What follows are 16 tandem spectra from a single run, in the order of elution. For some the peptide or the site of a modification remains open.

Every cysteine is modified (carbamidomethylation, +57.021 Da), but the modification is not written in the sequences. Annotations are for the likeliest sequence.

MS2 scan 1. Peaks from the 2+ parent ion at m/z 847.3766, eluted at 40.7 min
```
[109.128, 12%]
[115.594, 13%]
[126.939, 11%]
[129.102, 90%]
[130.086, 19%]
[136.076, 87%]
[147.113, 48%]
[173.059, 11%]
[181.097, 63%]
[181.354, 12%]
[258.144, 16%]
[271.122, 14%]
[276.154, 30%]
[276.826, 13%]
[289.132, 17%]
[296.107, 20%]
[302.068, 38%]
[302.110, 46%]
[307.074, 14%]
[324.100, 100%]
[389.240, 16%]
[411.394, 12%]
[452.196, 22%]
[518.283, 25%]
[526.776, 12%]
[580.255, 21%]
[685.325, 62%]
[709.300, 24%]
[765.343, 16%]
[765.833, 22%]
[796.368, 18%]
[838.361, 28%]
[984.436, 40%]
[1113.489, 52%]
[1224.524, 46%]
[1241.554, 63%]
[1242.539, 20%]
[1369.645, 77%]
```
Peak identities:
129.102	y1-H2O
130.086	y1-NH3
136.076	Imm-Y
147.113	y1
258.144	y2-H2O
276.154	y2
289.132	CK internal
296.107	a2
324.100	b2
389.240	y3
452.196	b3
518.283	y4
580.255	b4
685.325	y11²⁺
709.300	b5
765.343	y12²⁺
796.368	y6
838.361	parent-NH3²⁺
1113.489	y9
1224.524	y10-NH3
1241.554	y10
1369.645	y11
Peptide call: YCKQETSYDELEK picked at isotope +1 (99%)
Share of listed intensity explained: 72%
Cleavages seen: 10 of 12

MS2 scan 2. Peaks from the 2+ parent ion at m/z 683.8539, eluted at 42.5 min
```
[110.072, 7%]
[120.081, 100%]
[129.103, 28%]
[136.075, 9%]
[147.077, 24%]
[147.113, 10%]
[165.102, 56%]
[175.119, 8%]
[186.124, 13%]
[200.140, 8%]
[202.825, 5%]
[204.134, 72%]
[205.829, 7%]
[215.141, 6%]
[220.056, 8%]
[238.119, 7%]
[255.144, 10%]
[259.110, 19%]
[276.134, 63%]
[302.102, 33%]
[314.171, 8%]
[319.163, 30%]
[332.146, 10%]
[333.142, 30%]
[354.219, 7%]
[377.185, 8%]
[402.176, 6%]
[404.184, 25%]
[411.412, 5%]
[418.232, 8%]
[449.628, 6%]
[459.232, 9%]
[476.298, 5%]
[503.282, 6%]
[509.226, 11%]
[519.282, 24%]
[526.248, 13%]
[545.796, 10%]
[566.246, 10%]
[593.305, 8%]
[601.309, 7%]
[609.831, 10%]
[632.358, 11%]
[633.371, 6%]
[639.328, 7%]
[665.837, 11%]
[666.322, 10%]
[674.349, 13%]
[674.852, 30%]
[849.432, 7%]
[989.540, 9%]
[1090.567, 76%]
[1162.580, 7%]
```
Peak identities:
120.081	Imm-F
129.103	y1-H2O
147.113	y1
186.124	y2-H2O
204.134	y2
215.141	LT internal
259.110	b2-NH3
276.134	b2
319.163	y3
377.185	b3
418.232	y4
519.282	y5
545.796	y10²⁺
601.309	y11-NH3²⁺
609.831	y11²⁺
632.358	y6
674.349	parent-H2O²⁺
674.852	parent-NH3²⁺
989.540	y9
1090.567	y10
1162.580	b10
Peptide call: FQTDNKLTVDGK picked at isotope +1 (99%)
Share of listed intensity explained: 59%
Cleavages seen: 9 of 11

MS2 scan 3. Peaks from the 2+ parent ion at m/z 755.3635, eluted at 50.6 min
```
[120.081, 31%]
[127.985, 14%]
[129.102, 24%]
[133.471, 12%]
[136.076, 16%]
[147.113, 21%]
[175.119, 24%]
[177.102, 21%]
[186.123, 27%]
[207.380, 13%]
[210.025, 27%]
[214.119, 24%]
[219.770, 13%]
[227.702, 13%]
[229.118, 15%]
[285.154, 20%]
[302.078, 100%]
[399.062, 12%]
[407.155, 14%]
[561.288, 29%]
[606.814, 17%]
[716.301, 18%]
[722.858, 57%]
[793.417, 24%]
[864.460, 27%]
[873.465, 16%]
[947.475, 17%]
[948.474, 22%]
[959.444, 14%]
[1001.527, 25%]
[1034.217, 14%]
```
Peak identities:
136.076	Imm-Y
175.119	y1
407.155	b3
606.814	y11-H2O²⁺
716.301	b6
722.858	parent-CH4SO²⁺
793.417	y7
864.460	y8
1001.527	y9
Peptide call: YDQTHASTLAVM[Oxidation]R picked at isotope +1 (85%); another sequence or form (15%)
Share of listed intensity explained: 31%
Cleavages seen: 5 of 12

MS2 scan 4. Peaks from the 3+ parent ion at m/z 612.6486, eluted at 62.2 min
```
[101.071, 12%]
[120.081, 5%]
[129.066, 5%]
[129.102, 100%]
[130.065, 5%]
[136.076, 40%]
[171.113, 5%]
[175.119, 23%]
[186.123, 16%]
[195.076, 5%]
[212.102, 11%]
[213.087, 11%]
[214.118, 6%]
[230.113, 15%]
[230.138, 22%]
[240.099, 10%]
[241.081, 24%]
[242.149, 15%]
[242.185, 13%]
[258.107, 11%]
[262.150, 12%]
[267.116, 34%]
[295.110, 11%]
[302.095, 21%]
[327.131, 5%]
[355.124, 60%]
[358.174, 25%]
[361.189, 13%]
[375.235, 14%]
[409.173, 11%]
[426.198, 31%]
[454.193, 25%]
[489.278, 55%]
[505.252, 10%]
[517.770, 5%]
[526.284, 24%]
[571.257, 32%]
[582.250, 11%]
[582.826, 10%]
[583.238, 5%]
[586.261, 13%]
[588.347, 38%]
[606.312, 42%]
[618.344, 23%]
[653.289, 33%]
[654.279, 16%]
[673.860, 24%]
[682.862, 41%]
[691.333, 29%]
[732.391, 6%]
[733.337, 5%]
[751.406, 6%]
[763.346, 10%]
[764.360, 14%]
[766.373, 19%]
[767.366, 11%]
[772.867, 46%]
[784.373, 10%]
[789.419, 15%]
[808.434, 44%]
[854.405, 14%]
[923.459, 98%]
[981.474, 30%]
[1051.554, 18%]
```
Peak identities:
101.071	a1
136.076	Imm-Y
175.119	y1
186.123	NV-CO internal
214.118	NV internal
230.113	a2
240.099	b2-H2O
241.081	b2-NH3
242.185	LK internal
258.107	b2
262.150	y2
355.124	b3-NH3
375.235	y3
454.193	b4-NH3
489.278	y4
505.252	b9-H2O²⁺
517.770	y9-NH3²⁺
526.284	y9²⁺
582.250	b5-H2O
582.826	y10²⁺
583.238	b5-NH3
588.347	y5
606.312	parent-H2O³⁺
618.344	y11²⁺
653.289	b6-H2O
654.279	b6-NH3
673.860	y12-H2O²⁺
682.862	y12²⁺
732.391	y13²⁺
751.406	y6
766.373	b7-H2O
767.366	b7-NH3
789.419	y14²⁺
808.434	y7
923.459	y8
1051.554	y9
Peptide call: QENVEALKN[Deamidated]GYVNLSR picked at isotope +1 (90%)
Share of listed intensity explained: 61%
Cleavages seen: 14 of 15

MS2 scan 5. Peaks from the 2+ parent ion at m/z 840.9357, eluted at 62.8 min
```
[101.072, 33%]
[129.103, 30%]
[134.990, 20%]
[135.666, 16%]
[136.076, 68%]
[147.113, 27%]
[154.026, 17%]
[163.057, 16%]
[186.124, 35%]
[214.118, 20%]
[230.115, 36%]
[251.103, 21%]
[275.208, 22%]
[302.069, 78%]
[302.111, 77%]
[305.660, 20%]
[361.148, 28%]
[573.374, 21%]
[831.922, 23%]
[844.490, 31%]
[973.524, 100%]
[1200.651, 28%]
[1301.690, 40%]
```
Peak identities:
101.072	Imm-Q
129.103	y1-H2O
136.076	Imm-Y
147.113	y1
214.118	AAA internal
230.115	QT internal
251.103	b2
275.208	y2
361.148	b3-H2O
573.374	y5
831.922	parent-NH3²⁺
844.490	y8
973.524	y9
1200.651	y11
1301.690	y12
Peptide call: YSQTNLEEAAANLKK picked at isotope +1 (99%)
Share of listed intensity explained: 65%
Cleavages seen: 8 of 14

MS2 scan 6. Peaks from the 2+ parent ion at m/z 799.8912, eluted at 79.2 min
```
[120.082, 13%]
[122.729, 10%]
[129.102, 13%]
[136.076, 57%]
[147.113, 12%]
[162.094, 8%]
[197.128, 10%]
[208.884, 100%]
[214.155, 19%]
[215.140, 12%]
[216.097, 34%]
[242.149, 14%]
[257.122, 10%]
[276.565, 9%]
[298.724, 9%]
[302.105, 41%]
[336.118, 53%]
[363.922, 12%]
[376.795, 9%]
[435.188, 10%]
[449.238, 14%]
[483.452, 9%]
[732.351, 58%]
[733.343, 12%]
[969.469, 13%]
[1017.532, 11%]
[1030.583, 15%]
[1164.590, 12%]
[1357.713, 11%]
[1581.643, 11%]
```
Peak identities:
120.082	Imm-F
129.102	y1-H2O
136.076	Imm-Y
147.113	y1
336.118	b3
435.188	b4
449.238	y4
732.351	y7
1017.532	y10
1164.590	y11
Peptide call: DGYVFATLPAN[Deamidated]TSNK (85%); another sequence or form (15%)
Mass error: +3.4 ppm
Share of listed intensity explained: 41%
Cleavages seen: 6 of 14

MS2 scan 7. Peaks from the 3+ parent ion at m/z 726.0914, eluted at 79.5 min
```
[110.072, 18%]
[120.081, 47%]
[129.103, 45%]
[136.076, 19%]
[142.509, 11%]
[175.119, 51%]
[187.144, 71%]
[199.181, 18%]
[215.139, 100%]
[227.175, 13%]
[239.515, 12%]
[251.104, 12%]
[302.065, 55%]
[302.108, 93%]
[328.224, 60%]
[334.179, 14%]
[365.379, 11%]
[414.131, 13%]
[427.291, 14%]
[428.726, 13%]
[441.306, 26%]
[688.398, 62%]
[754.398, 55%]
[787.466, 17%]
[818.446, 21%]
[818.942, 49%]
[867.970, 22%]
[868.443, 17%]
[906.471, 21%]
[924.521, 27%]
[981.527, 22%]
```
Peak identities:
110.072	Imm-H
175.119	y1
187.144	a2
199.181	LI-CO internal
215.139	b2
227.175	LI internal
328.224	b3
441.306	b4
688.398	y6
754.398	y15²⁺
787.466	y7
818.446	y16²⁺
818.942	y16²⁺ isotope
867.970	y17²⁺
924.521	y8
Peptide call: TLILVKPDGVSAGHVGEIITR picked at isotope +1 (90%)
Share of listed intensity explained: 59%
Cleavages seen: 9 of 20

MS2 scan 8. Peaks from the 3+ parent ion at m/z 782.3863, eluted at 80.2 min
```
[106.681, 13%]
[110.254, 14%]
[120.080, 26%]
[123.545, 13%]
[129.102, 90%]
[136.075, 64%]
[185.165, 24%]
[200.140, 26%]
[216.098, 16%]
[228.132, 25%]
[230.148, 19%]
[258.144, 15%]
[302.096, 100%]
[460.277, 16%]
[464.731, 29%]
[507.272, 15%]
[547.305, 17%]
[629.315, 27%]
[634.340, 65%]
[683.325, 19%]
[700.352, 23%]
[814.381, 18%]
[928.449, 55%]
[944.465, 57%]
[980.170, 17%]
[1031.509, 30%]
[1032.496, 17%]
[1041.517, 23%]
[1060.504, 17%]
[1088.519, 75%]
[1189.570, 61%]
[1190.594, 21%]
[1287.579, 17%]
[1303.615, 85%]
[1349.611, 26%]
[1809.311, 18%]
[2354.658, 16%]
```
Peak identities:
120.080	Imm-F
129.102	y1-H2O
136.075	Imm-Y
200.140	NL-CO internal
216.098	NT internal
228.132	NL internal
230.148	b2
258.144	y2-H2O
460.277	y4
464.731	b9²⁺
547.305	y5
629.315	b6
634.340	y6
683.325	b7-NH3
700.352	b7
814.381	y15-NH3²⁺
928.449	b9
944.465	y8
1031.509	y9
1041.517	b10
1088.519	y10
1189.570	y11
1303.615	y12
Peptide call: TKNDGLANNLNTGSYFSSALEK picked at isotope +1 (99%)
Share of listed intensity explained: 73%
Cleavages seen: 12 of 21

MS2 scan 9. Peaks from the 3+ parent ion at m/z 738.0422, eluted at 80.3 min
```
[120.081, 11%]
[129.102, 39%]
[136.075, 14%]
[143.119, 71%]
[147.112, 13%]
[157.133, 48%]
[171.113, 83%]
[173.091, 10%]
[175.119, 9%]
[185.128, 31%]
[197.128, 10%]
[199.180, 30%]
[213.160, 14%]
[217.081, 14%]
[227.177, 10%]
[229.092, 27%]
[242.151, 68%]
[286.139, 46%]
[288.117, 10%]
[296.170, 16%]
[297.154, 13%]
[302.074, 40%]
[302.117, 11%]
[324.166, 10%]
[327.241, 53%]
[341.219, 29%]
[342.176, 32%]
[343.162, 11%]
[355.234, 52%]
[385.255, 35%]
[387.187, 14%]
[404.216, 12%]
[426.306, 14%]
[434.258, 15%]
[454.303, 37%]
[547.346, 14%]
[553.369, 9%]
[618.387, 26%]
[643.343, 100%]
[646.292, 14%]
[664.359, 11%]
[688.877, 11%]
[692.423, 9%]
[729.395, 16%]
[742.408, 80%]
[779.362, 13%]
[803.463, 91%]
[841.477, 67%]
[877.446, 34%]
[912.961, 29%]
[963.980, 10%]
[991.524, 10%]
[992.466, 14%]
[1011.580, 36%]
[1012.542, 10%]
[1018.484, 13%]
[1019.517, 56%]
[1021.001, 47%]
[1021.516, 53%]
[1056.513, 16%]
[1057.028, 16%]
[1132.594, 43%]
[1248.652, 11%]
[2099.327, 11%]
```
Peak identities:
120.081	Imm-F
129.102	y1-H2O
143.119	a2
147.112	y1
171.113	b2
286.139	b3
288.117	ADT internal
387.187	b4
434.258	y4
547.346	y5
618.387	y6
646.292	b13-H2O²⁺
688.877	y14²⁺
803.463	y8
877.446	y17²⁺
912.961	y18²⁺
1021.001	y20²⁺
1056.513	y21²⁺
1248.652	y13
Peptide call: VADTAETFKSGDSVGQALSSLK picked at isotope +1 (99%)
Share of listed intensity explained: 33%
Cleavages seen: 12 of 21

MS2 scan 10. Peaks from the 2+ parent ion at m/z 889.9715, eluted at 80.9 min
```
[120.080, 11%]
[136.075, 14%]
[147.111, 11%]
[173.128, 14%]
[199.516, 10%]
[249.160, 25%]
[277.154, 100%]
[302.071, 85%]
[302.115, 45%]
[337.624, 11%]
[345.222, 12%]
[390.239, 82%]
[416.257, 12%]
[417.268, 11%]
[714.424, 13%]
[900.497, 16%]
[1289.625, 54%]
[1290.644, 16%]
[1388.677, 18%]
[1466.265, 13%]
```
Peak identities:
136.075	Imm-Y
249.160	a2
277.154	b2
345.222	y3
390.239	b3
416.257	y4
714.424	y7
900.497	y9
1289.625	y14
1388.677	y15
Peptide call: YLIVGGGM[Oxidation]AADQAVAGIR picked at isotope +1 (90%)
Share of listed intensity explained: 60%
Cleavages seen: 7 of 17

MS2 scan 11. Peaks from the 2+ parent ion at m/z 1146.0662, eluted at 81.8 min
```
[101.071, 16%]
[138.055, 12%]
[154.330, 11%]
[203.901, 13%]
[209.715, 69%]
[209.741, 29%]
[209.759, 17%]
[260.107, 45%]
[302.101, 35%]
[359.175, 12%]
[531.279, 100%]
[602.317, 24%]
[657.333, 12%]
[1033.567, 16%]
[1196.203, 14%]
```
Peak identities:
101.071	Imm-Q
260.107	b2
359.175	b3
531.279	y5
602.317	y6
Peptide call: MQVNTDTSAAVNELTLAPGETK picked at isotope +1 (60%); another sequence or form (40%)

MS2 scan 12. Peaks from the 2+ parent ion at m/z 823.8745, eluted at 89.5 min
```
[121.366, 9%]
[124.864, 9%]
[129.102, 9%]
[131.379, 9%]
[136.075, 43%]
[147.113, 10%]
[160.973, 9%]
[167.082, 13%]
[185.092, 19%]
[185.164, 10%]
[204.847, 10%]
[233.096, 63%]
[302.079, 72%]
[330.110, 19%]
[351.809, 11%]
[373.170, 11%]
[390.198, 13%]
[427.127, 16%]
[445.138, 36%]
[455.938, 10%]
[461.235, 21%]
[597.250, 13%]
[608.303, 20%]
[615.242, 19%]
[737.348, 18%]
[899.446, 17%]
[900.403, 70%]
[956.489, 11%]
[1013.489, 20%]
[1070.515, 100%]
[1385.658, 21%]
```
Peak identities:
129.102	y1-H2O
136.075	Imm-Y
147.113	y1
233.096	a2
330.110	b3-H2O
373.170	y3-NH3
390.198	y3
445.138	b4-H2O
461.235	y4
608.303	y5
615.242	b6-H2O
737.348	y6
900.403	y7
1013.489	y8
1070.515	y9
1385.658	y12
Peptide call: EMSDLGLYEFANEK picked at isotope +1 (99%)
Share of listed intensity explained: 67%
Cleavages seen: 9 of 13

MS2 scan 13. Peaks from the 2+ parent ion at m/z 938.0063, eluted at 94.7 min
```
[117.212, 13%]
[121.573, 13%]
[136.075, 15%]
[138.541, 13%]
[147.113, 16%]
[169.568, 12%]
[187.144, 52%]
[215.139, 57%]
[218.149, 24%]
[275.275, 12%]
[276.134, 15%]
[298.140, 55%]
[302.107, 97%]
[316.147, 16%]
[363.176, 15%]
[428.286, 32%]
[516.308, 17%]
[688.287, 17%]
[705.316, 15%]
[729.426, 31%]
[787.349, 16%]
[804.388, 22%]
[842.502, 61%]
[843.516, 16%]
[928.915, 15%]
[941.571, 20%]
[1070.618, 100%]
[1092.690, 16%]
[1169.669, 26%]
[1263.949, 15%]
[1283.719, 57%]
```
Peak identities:
147.113	y1
218.149	y2
276.134	FQ internal
298.140	b3-H2O
316.147	b3
516.308	y5
688.287	b6-NH3
705.316	b6
729.426	y7
787.349	b7-NH3
804.388	b7
842.502	y8
941.571	y9
1070.618	y10
1169.669	y11
1283.719	y12
Peptide call: VSEFQNVEVLNVNALAK picked at isotope +1 (99%)
Share of listed intensity explained: 56%
Cleavages seen: 10 of 16

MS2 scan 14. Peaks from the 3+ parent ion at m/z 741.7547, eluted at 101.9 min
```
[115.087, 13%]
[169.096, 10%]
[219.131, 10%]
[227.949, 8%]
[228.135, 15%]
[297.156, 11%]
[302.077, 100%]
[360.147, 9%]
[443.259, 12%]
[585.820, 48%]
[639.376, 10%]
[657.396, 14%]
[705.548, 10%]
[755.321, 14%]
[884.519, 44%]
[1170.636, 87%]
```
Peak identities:
169.096	PA internal
228.135	LN internal
297.156	PAQ internal
443.259	b4
585.820	y11²⁺
639.376	b6-H2O
657.396	b6
884.519	b8
1170.636	y11
Peptide call: NKVTTILNPAPAQSIADDLLK picked at isotope +1 (60%); another sequence or form (40%)

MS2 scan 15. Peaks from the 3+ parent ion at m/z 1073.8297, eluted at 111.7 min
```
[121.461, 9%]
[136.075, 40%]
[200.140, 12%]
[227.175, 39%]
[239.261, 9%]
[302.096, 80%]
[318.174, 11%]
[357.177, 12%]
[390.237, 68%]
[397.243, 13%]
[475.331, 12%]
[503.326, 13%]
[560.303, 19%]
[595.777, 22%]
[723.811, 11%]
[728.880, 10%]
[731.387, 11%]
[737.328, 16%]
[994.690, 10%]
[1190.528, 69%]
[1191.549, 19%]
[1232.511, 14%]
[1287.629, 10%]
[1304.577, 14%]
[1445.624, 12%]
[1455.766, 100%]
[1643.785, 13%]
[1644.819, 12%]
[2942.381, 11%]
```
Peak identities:
136.075	Imm-Y
595.777	y11²⁺
737.328	y6
1190.528	y11
1232.511	b10
1304.577	y12
1445.624	b12
Peptide call: SGEYRDDVFYNVIDQLNPGDALVM[Oxidation]NDSR picked at isotope +1 (60%); another sequence or form (40%)

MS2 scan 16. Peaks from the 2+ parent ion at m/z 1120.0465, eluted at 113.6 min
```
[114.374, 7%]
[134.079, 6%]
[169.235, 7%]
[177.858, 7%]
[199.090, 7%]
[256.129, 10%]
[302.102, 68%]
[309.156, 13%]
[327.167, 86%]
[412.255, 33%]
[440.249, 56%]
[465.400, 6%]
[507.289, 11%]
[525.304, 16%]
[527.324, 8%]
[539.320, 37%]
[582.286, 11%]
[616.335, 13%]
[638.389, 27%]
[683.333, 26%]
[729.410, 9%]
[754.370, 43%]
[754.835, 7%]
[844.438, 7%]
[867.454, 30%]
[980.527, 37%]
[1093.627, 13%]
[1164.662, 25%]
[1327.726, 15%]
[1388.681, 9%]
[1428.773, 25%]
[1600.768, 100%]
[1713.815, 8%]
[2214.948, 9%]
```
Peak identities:
582.286	y5
683.333	y6
754.370	y7
844.438	y15-NH3²⁺
867.454	y8
980.527	y9
1093.627	y10
1164.662	y11
1327.726	y12
1428.773	y13
1713.815	b16
Peptide call: TDSETFETYALIIATGSQYK picked at isotope +1 (99%)
Share of listed intensity explained: 30%
Cleavages seen: 10 of 19

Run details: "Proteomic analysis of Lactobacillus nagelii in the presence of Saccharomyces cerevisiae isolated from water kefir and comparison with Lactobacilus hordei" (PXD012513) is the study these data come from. Recorded for this sample: organism: Liquorilactobacillus hordei; strain: TMW 1.1822; material: whole culture cells; treatment: none (single culture); time: 10 hour; medium: water kefir medium. Protein cleavage by trypsin. MS/MS on Q Exactive HF, fragmentation by HCD.